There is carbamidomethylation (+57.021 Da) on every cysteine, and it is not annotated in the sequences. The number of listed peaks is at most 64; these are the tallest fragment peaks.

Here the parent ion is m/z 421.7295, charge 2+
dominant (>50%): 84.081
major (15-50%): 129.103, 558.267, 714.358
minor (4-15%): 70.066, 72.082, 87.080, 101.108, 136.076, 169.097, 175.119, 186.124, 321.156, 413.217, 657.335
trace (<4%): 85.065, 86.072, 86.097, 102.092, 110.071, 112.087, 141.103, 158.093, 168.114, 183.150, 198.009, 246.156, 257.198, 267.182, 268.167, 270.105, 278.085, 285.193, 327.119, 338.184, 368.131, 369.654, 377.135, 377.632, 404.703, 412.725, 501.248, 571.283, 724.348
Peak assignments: imm(K-NH3) at 84.081, y6 at 714.358, y4 at 558.267, p-NH3^2 at 413.217, y1 at 175.119, b2-NH3 at 169.097, y5 at 657.335, a1 at 101.108, imm(Y) at 136.076, imm(V) at 72.082, y2-NH3 at 321.156, b2 at 186.124, imm(R-NH3) at 112.087, y1-NH3 at 158.093, y2 at 338.184, b3-H2O at 267.182, y3 at 501.248, p-H2O^2 at 412.725, b3 at 285.193, a3 at 257.198, b2-H2O at 168.114, b3-NH3 at 268.167
Best candidate: KGVGYYR
Confidence in the match: confident
Competing matches: none found
Mods: none
Precursor error: -0.2 ppm
Intensity explained: 71%
Source protein: ATP synthase gamma chain (atpG, Q0RDB3)
Position in protein: 98-104
Taxon: Frankia alni
Order taken from the database: none

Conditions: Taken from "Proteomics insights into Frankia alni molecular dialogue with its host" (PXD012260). This sample is of Frankia alni ACN14a origin. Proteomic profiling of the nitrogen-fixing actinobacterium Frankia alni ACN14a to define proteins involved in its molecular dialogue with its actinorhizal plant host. Conditions of this sample: strain: ACN14a. Digest: trypsin. The instrument in this experiment was Q Exactive.